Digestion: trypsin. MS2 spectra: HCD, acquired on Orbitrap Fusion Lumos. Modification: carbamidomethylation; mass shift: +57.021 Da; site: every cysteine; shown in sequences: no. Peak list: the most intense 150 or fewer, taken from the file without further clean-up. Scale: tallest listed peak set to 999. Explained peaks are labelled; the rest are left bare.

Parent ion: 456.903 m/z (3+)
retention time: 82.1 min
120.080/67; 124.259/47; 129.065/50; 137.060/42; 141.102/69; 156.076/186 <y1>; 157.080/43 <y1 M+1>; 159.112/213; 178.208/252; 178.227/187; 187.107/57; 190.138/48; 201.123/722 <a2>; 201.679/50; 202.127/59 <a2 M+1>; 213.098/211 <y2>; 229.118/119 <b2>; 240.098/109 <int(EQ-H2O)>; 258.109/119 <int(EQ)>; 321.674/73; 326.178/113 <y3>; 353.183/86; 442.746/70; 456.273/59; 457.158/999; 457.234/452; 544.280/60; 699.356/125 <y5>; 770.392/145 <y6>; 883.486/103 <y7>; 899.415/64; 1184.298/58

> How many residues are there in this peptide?
Residues: 11.

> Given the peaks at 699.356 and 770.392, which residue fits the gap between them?
Peak-to-peak difference 71.036; matches alanine (A), residue mass 71.037.

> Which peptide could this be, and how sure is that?
1) DLEQLAK[+114.0429]MLGH: 0.99

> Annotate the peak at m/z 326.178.
For m/z 326.178, the assignment is y3: the last 3 residues (LGH), charge 1+.

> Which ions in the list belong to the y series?
y1, y2, y3, y5, y6 and y7.

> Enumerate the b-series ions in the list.
b2.